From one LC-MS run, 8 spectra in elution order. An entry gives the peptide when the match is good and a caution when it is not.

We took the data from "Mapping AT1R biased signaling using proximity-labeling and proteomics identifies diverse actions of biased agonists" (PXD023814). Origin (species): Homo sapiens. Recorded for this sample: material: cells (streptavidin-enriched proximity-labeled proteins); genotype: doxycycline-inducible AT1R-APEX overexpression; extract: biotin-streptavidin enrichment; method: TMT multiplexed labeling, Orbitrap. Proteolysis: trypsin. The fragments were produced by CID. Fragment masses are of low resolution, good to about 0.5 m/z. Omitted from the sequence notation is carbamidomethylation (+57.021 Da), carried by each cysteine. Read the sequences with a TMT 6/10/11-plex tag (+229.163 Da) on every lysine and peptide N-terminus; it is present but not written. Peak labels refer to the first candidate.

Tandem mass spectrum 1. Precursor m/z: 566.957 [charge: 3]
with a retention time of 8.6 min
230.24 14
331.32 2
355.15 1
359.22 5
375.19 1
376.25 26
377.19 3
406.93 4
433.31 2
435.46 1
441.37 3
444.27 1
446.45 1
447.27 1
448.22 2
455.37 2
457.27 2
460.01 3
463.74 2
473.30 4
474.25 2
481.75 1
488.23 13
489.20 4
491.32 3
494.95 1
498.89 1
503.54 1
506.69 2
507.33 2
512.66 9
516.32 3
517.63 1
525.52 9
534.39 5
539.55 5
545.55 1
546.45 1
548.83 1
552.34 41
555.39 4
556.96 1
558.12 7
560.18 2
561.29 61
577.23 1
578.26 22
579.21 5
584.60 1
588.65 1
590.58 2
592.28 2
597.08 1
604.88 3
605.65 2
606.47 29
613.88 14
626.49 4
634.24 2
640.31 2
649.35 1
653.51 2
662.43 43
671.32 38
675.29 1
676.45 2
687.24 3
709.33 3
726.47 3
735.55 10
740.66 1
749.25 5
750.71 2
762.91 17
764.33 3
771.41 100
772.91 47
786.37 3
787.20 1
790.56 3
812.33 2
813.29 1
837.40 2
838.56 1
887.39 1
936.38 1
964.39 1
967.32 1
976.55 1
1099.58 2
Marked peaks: y1 +K at 376.25, y2 +D at 491.32, y3 +S at 578.26, y5 2+ +PD(na) at 406.93, y9 2+ at 606.47, y10 2+ +E at 671.32, b2 +EE at 488.23, b4 +AQ at 687.24, b5 +V at 786.37, b9 2+ at 604.88, b10 2+ +D at 662.43, y2-H2O at 473.30, b8-H2O 2+ at 552.34, a1 at 331.32, y1 isotope at 377.19, b2 isotope at 489.20, y3 isotope at 579.21, b5 isotope at 787.20
Putative peptide: EEAQVTPDSDK with a sodium ion in place of a proton (+21.982 Da) (unlocalised) - 90%

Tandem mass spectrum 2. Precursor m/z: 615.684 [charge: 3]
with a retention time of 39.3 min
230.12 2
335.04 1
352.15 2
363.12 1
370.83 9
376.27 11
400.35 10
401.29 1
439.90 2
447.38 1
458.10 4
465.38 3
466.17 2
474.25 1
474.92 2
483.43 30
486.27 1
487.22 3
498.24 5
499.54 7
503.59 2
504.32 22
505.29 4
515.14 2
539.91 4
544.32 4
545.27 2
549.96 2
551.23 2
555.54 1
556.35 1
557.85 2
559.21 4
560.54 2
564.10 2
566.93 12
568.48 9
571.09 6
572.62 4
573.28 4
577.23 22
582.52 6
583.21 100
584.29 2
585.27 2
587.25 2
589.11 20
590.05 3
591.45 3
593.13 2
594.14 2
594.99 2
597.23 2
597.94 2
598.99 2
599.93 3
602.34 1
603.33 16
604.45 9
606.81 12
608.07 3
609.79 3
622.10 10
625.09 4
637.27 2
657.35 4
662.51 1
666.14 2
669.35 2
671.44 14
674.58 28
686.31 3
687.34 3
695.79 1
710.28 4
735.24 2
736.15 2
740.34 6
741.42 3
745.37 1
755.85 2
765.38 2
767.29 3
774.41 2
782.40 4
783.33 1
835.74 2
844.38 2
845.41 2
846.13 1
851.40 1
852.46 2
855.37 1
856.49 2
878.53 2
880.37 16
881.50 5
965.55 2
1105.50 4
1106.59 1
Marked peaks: y1 +K at 376.27, y2 +Q at 504.32, y3 +V at 603.33, y4 +H at 740.34, y4 2+ at 370.83, y6 +PQ at 965.55, y6 2+ at 483.43, y7 2+ +L at 539.91, y8 2+ +G at 568.48, y9 2+ +L at 625.09, y10 2+ +V at 674.58, b2 +S(ph)T at 498.24, b4 +VL at 710.28, b5 +G at 767.29, b6 +L at 880.37, b8 +PQ at 1105.50, b10 2+ +HV at 671.44, b2-H3PO4 at 400.35, b6-H3PO4 at 782.40, b9-H3PO4 2+ at 573.28, b11-H3PO4 2+ at 686.31, b9 2+ or b10-H3PO4 2+ at 622.10, prec-H3PO4 3+ at 583.21, b2-H3PO4 isotope at 401.29, y2 isotope at 505.29, y4 isotope at 741.42, b6-H3PO4 isotope at 783.33, b6 isotope at 881.50, b8 isotope at 1106.59
Putative peptide: S(ph)TVLGLPQHVQK - 70%; alternatively ST(ph)VLGLPQHVQK - 30%

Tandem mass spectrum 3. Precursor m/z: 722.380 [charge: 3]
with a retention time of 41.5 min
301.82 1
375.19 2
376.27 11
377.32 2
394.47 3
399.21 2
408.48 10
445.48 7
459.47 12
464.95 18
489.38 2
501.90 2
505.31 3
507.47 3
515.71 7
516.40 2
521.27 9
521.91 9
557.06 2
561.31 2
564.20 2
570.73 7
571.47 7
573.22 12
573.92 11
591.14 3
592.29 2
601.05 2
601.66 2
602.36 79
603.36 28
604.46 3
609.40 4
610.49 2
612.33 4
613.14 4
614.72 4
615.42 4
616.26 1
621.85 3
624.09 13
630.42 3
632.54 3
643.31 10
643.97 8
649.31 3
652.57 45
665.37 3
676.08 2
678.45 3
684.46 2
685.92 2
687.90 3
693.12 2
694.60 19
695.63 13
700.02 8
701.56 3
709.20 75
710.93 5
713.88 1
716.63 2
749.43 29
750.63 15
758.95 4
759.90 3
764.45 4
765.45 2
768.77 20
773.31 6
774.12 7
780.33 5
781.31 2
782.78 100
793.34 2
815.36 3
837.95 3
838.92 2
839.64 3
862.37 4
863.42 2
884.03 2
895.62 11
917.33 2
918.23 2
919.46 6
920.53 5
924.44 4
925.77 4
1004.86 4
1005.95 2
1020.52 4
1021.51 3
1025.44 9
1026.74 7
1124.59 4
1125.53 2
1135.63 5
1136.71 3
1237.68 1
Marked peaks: y1 +K at 376.27, y2 +E at 505.31, y3 +P at 602.36, y4 +F at 749.43, y6 +GL at 919.46, y7 +T at 1020.52, y8 +D at 1135.63, b4 at 665.37, b5 +D at 780.33, b6 2+ +H at 459.47, b7 2+ +L at 515.71, b8 2+ +D at 573.22, b9 2+ +T at 624.09, b10 2+ +G at 652.57, b11 2+ +L at 709.20, b12 2+ +F at 782.78, b14 2+ +PE at 895.62, b10-H2O 2+ at 643.31, b11-H2O 2+ at 700.02, y1 isotope at 377.32, y3 isotope at 603.36, b5 isotope at 781.31, y6 isotope at 920.53, y7 isotope at 1021.51, y8 isotope at 1136.71
Putative peptide: SYGQDHLDTGLFPEK - 99%

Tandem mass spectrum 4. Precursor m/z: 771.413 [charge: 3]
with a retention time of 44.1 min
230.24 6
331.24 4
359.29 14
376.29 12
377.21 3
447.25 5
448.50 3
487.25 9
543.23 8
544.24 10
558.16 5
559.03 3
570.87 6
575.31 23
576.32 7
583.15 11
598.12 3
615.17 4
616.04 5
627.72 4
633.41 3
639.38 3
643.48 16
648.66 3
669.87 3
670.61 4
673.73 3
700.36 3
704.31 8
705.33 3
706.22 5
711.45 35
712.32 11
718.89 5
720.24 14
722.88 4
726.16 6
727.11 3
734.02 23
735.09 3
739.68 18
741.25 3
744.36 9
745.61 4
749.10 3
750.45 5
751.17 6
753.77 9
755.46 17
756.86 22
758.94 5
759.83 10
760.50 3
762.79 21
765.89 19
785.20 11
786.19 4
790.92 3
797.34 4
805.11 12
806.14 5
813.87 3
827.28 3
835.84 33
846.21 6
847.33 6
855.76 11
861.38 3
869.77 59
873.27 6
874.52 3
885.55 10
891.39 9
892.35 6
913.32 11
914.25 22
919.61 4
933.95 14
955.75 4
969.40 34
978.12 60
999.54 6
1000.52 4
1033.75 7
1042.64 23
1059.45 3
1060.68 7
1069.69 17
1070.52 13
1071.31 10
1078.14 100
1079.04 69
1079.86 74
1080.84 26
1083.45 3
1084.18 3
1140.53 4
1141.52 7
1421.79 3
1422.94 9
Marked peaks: y1 +K at 376.29, y2 +A at 447.25, y3 +Q at 575.31, y5 +AE(na) at 797.34, y9 at 1140.53, y9 2+ at 570.87, y12 +PAI at 1421.79, y12 2+ at 711.45, y14 2+ +TF at 835.84, y16 2+ +GV at 913.32, b1 +E at 359.29, b2 +Q at 487.25, b3 +G at 544.24, b4 +V at 643.48, b5 +T at 744.36, b6 +F at 891.39, b12 2+ at 722.88, b15 2+ +AAE(na) at 869.77, b16 2+ +Q at 933.95, b17 2+ +A at 969.40, b6-NH3 at 874.52, b8-NH3 at 1042.64, a1 at 331.24, y13 2+ or b14-H2O 2+ at 785.20, y1 isotope at 377.21, y3 isotope at 576.32, b6 isotope at 892.35
Putative peptide: EQGVTFPAIGSQAAEQAK with a sodium ion in place of a proton (+21.982 Da); the site is not settled - 90%

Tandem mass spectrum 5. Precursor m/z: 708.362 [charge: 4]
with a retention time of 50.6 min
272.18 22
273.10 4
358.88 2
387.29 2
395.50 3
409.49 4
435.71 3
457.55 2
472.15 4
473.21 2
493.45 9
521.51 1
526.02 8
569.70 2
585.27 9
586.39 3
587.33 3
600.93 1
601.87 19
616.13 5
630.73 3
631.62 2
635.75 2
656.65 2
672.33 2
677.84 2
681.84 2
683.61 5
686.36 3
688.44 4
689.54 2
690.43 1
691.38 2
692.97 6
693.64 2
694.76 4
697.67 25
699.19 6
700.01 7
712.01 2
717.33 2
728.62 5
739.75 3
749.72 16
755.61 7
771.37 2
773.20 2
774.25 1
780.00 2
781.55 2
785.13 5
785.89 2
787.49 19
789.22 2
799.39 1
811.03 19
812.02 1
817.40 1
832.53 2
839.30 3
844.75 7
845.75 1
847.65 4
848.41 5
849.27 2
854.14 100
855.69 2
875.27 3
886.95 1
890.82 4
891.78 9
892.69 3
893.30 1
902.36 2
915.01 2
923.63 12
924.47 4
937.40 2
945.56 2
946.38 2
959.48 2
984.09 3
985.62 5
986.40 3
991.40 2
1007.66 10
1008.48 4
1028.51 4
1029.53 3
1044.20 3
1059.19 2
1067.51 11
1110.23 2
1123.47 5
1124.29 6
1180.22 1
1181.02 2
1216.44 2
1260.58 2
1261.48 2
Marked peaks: y2 +PR at 272.18, y4 +AE at 472.15, y9 at 1028.51, y17 2+ at 923.63, y19 2+ +PA at 1007.66, b7 at 985.62, b7 2+ at 493.45, b12 2+ at 728.62, b13 2+ +L at 785.13, b22 3+ at 854.14, y4 isotope at 473.21, y9 isotope at 1029.53
Putative peptide: RESNTPAPSTQGLPDSWGIIAEPR plus a sodium ion in place of a proton (+21.982 Da), site not determined - 90%

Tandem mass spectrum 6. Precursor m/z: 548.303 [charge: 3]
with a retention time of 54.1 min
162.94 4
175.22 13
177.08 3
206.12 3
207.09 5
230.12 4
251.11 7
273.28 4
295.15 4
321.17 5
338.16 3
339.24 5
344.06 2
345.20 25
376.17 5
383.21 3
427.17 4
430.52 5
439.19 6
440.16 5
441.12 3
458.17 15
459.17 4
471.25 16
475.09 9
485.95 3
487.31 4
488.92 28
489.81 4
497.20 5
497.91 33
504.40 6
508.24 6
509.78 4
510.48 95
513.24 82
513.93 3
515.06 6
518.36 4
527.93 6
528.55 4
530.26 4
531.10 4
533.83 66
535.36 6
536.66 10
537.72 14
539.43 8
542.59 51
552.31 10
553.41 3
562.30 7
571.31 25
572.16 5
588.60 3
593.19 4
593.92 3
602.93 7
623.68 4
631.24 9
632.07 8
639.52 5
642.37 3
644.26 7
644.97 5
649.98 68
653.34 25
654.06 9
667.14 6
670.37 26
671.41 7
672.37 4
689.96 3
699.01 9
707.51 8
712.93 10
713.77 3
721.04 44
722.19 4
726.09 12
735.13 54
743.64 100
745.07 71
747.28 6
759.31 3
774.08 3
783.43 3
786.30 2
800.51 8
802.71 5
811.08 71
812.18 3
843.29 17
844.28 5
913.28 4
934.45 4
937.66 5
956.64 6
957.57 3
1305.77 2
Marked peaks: y1 +R at 175.22, y2 +Y at 338.16, y3 +T at 439.19, y4 +I at 552.31, y8 2+ at 487.31, y9 2+ +V at 536.66, y11 2+ +II at 649.98, b1 +D at 345.20, b2 +I at 458.17, b3 +I at 571.31, b4 +V at 670.37, b5 +I at 783.43, b10 at 1305.77, b10 2+ at 653.34, b11 2+ +Y at 735.13, y2-NH3 at 321.17, y7-NH3 at 843.29, b11-H2O 2+ at 726.09, b8-H2O 2+ or b8-NH3 2+ at 537.72, prec-H2O 3+ at 542.59, b2 isotope at 459.17, b3 isotope at 572.16, b4 isotope at 671.41, y7-NH3 isotope at 844.28
Putative peptide: DIIVIGNDITYR with a sodium ion in place of a proton (+21.982 Da); the site is not settled - 90%

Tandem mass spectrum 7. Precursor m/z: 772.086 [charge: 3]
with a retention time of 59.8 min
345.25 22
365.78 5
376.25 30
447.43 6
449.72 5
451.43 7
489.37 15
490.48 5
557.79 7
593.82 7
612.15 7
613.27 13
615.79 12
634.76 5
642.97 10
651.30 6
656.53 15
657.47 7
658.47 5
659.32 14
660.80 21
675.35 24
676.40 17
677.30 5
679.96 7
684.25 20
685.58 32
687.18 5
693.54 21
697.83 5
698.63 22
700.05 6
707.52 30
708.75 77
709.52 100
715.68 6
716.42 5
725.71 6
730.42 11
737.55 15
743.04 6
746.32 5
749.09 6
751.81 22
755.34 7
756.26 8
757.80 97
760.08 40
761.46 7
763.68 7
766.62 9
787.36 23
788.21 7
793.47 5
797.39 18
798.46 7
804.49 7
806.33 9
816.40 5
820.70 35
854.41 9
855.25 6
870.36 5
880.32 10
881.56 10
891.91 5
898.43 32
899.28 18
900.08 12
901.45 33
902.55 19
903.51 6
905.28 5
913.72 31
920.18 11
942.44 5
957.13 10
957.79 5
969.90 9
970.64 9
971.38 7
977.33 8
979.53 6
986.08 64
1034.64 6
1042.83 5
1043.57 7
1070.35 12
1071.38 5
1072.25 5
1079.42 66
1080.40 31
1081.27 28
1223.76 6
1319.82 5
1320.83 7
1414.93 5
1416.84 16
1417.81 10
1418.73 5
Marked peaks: nothing assigned
Putative peptide: unidentified

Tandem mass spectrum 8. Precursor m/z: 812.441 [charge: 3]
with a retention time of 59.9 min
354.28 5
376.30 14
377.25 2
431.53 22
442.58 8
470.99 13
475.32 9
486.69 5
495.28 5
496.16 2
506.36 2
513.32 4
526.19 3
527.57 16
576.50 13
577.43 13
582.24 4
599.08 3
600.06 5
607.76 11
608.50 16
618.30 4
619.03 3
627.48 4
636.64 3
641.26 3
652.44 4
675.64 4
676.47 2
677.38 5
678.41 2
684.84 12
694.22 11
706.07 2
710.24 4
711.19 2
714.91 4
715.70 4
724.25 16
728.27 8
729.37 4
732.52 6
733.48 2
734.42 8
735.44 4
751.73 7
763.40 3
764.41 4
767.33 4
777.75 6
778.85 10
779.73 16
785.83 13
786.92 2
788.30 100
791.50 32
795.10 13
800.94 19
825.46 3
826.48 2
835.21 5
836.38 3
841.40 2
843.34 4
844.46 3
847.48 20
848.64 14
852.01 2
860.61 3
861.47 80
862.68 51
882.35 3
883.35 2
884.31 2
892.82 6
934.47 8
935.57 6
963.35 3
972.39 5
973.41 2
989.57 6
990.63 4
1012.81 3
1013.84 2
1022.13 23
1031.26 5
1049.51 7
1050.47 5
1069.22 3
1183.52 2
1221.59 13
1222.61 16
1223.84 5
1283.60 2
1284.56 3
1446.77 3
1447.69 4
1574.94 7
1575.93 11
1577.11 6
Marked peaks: y1 +K at 376.30, y2 +V at 475.32, y3 +T at 576.50, y4 +T at 677.38, y5 +S at 764.41, y6 +P at 861.47, y6 2+ at 431.53, y7 +Q at 989.57, y7 2+ at 495.28, y9 2+ +PQ at 607.76, y11 2+ +N(deam)G at 694.22, y13 2+ +SD at 795.10, b2 +IY at 506.36, b4 +DI at 734.42, b5 +L at 847.48, b6 +S at 934.47, b7 +D at 1049.51, b9 +N(deam)G at 1221.59, b11 +PQ at 1446.77, b11 2+ at 724.25, b12 2+ +Q at 788.30, y11-H2O 2+ at 684.84, y13-H2O 2+ at 785.83, b12-H2O 2+ at 778.85, y1 isotope at 377.25, y4 isotope at 678.41, b4 isotope at 735.44, b5 isotope at 848.64, y7 isotope at 990.63, b7 isotope at 1050.47
Putative peptide: IYDILSDN(deam)GPQQPSTTVK - 90%